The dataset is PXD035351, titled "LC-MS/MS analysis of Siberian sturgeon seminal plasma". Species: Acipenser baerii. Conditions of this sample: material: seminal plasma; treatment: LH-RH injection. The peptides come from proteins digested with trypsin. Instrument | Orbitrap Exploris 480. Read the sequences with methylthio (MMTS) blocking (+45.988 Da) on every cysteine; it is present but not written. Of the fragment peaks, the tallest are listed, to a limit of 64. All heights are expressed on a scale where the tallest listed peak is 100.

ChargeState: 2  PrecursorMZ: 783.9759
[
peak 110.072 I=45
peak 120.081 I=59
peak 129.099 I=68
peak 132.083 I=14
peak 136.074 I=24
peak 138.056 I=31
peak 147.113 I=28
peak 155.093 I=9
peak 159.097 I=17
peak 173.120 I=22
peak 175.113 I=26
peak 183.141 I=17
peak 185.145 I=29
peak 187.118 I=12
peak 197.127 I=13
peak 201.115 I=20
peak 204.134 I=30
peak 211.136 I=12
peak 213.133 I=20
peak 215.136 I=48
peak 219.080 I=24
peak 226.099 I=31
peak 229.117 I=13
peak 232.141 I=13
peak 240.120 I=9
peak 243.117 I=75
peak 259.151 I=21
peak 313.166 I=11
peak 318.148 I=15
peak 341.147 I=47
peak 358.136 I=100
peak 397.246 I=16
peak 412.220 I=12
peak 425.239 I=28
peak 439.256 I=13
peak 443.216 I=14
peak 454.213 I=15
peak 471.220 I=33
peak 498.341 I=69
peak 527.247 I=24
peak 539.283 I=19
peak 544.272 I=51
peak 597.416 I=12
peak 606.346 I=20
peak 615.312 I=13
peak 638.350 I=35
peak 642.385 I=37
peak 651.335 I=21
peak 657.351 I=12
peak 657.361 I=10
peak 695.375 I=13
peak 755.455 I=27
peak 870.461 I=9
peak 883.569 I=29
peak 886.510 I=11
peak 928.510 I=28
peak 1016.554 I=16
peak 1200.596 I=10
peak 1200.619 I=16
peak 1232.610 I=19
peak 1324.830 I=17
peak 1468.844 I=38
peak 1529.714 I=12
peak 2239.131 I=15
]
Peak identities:
y1	147.113
y2	204.134
a2	215.136
b4-H2O	439.256
y6	642.385
y7	755.455
y8	883.569
y12	1324.830
Proposed peptide: EILTNIKLPDLLGK
Chance of being right: 0.90
Elemental formula: C72H127N17O21 | Precursor error: -1.3 ppm | Bonds covered: 6 of 13